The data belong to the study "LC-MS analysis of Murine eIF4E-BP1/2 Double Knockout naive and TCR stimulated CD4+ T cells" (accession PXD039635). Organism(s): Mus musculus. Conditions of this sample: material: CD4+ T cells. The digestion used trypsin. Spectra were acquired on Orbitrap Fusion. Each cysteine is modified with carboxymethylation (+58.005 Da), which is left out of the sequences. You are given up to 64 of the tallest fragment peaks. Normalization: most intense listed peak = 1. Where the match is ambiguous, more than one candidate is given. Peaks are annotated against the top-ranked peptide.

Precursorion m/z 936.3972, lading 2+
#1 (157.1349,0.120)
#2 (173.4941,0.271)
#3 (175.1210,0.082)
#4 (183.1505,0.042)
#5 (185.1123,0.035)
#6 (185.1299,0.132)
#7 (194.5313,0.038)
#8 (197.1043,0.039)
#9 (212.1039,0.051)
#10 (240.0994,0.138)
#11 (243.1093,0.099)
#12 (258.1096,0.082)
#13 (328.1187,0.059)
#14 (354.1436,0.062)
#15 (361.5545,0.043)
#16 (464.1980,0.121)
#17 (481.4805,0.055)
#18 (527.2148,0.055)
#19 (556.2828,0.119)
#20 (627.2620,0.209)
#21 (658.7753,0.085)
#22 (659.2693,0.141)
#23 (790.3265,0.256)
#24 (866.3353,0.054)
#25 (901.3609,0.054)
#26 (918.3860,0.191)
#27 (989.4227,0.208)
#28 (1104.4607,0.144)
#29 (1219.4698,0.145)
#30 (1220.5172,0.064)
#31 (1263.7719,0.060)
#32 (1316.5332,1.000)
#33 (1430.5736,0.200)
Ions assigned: 175.1210 y1+ +R, 464.1980 y3+ +CQ, 627.2620 y4+ +Y, 790.3265 y5+ +Y, 918.3860 y6+ +Q, 989.4227 y7+ +A, 1104.4607 y8+ +D, 1219.4698 y9+ +D, 1316.5332 y10+ +P, 658.7753 y10++, 1430.5736 y11+ +N, 185.1299 b2+ +AL, 556.2828 b5+ +EQN, 901.3609 y6-NH3+, 157.1349 a2+, 212.1039 internal-NP, 240.0994 internal-EQ-H2O, 243.1093 internal-QN, 258.1096 internal-EQ, 328.1187 internal-PDD, 527.2148 internal-PDDAQ
Candidate: ALEQNPDDAQYYCQR [confident]
Mods: only the fixed ones
Theoretical neutral mass: 1870.7792 Da
Mass error: +0.4 ppm
Matched intensity: 80%
Species: Mus musculus
Observed mass: 1870.780 Da